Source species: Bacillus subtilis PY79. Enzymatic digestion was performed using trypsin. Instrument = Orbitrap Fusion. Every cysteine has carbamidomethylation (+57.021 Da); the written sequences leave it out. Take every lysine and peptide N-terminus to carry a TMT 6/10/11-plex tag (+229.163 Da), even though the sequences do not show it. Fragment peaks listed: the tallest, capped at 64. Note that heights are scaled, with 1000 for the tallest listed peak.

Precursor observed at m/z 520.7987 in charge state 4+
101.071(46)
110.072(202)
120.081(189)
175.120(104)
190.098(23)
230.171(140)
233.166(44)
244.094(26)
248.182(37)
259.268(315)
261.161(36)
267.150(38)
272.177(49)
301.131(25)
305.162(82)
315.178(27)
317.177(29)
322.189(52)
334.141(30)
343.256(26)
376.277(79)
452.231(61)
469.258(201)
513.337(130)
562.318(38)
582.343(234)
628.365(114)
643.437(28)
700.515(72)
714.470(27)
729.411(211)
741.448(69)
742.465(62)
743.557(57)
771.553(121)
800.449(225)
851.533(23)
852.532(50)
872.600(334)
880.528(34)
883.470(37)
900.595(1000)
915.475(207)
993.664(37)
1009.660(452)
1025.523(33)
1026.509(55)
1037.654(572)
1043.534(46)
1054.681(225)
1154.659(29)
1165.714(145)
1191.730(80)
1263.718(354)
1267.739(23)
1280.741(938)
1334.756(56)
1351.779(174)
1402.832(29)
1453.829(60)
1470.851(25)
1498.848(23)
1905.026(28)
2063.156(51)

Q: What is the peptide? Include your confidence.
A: IKAEHQDAFLFFR 0.99

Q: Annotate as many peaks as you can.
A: y1 175.120, y2 322.189, y3 469.258, y4 582.343, y5 729.411, y6 800.449, y7 915.475, y8 1043.534, b1 343.256, b2 700.515, b3 771.553, b4 900.595, b5 1037.654, b6 1165.714, b7 1280.741, b8 1351.779, b9 1498.848, y2-NH3 305.162, y3-NH3 452.231, y8-H2O 1025.523, y8-NH3 1026.509, b7-NH3 1263.718, b8-NH3 1334.756, a3 743.557, a4 872.600, a5 1009.660, a9 1470.851, internal FL-CO 233.166, internal QD 244.094, internal FL 261.161, internal DAF 334.141, immonium Q 101.071, immonium H 110.072, immonium F 120.081, whole tag 230.171

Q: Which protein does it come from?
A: DNA mismatch repair protein MutS (mutS, P49849), residues 14 to 26.

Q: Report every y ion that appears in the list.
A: y1, y2, y3, y4, y5, y6, y7 and y8.

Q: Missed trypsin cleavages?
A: Missed sites: 1, after K2.